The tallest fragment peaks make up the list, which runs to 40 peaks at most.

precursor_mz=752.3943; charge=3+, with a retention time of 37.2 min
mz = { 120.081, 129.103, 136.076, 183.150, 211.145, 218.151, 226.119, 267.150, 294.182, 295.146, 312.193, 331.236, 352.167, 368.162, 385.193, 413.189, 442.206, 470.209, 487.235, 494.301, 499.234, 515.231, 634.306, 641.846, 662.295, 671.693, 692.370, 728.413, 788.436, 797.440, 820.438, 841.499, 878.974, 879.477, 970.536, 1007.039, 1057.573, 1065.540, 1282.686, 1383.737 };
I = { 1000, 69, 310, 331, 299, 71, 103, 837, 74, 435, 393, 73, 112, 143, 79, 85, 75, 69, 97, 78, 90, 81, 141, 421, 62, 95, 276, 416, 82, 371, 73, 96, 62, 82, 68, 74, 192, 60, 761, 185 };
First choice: FFFGYPITPQSELPHYLAK 0.99
Cleavages seen: 12 of 18; From protein: Ketoisovalerate oxidoreductase subunit VorB (DEACI_2534, A0A8S0W3Y4); Position in protein: 23-41; Observed mass: 2254.161 Da; Residues whose order the peaks leave open: F3-G4, P6-I7, P9-Q10, P14-H15, A18-K19
Ions assigned: Imm-F (120.081), a2 (267.150), y11 (1282.686), b2 (295.146), y11²⁺ (641.846), y6 (728.413), internal PIT (312.193), y14²⁺ (797.440), internal PI-CO (183.150), Imm-Y (136.076), internal PI (211.145), y12²⁺ (692.370), y9 (1057.573), y12 (1383.737), internal FGY (368.162), a5 (634.306), internal FFG (352.167), internal PQ (226.119), y7 (841.499), b4 (499.234), y15²⁺ M+1 (879.477), y14-H2O²⁺ (788.436), internal FFGY (515.231), y4 (494.301), internal PIT-H2O (294.182), y3 (331.236), y2 (218.151), y1-H2O (129.103), y8 (970.536), y15²⁺ (878.974), b5 (662.295)

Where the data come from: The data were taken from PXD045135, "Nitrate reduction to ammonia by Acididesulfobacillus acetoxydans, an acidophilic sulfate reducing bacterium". This sample is of Acididesulfobacillus acetoxydans origin. The peptides come from proteins digested with trypsin. The peptide ions were fragmented by HCD; the mass spectrometer was Orbitrap Exploris 480.